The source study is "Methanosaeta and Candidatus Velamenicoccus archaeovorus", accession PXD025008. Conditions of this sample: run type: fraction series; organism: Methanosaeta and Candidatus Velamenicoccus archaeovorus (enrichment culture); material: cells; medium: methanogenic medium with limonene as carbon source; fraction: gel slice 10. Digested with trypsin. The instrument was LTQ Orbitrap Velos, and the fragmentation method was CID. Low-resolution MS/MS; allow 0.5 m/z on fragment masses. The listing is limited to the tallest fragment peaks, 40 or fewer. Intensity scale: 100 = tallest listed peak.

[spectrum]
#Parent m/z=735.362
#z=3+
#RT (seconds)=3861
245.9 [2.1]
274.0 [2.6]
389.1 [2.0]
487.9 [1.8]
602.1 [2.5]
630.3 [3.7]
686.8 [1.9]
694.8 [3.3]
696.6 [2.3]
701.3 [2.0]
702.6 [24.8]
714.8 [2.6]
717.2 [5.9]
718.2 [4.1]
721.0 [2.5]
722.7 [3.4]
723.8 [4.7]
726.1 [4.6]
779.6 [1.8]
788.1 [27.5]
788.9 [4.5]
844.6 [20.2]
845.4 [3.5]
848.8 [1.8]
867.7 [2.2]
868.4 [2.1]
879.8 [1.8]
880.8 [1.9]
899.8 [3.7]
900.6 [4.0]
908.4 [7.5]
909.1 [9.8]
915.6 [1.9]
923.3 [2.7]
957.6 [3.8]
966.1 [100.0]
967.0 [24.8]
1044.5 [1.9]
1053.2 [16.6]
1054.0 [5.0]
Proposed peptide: VC(pam)DQISDAVLDEVLKNDEK
Confidence: 99%
Formula: C92H154N24O36S
Calculated mass: 2203.0678 Da
Backbone bonds with an ion: 6 of 18
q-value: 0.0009
Stretches of unproven order: D7-K19
Fragment matches: y14++ 788.1; y15++ 844.6; y16++ 908.4; y17++ 966.1; y18++ 1053.2; y18+++ 702.6; b2 274.0; b3 389.1; b5 630.3; b6 717.2; b13-H2O++ 721.0; a2 245.9